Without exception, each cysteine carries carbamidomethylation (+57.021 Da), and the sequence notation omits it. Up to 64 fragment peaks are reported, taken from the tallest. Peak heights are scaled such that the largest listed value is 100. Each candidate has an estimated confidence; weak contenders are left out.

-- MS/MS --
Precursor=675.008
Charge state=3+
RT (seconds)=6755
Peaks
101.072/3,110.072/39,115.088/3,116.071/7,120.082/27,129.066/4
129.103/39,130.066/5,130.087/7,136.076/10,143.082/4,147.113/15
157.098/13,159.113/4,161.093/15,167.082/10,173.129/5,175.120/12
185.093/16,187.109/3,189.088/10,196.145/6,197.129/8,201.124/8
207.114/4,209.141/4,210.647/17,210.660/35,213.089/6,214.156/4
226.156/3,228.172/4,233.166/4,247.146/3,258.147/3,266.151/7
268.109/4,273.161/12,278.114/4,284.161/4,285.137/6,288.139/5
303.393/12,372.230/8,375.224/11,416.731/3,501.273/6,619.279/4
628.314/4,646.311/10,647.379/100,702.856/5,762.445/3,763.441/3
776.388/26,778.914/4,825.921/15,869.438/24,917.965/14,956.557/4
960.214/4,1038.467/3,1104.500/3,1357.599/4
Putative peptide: TSPSVFIPRPETEEFMR (almost certain, 99%)
Mods: none | Elemental formula: C90H139N23O28S | Calculated monoisotopic mass: 2021.9881 Da | Bonds covered: 8 of 16 | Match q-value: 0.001
What each peak is: immonium F 120.082; y12++ 776.388; y14++ 869.438; y13++ 825.921; a2+ 161.093; y15++ 917.965; y1+ 175.120; y10++ 646.311; b2+ 189.088; internal PSV-H2O 266.151; y11++ 702.856; internal PSV 284.161; a3+ 258.147; y8+ 1038.467

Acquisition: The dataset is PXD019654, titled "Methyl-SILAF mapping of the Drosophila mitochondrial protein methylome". Sample from Drosophila melanogaster. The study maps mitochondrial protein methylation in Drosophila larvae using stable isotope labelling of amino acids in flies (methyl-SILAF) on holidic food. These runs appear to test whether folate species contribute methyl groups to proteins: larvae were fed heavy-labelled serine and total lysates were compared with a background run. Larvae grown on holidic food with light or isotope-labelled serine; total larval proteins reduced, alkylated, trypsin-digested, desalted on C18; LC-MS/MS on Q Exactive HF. The peptides result from digestion with trypsin. MS2 fragmentation method: HCD.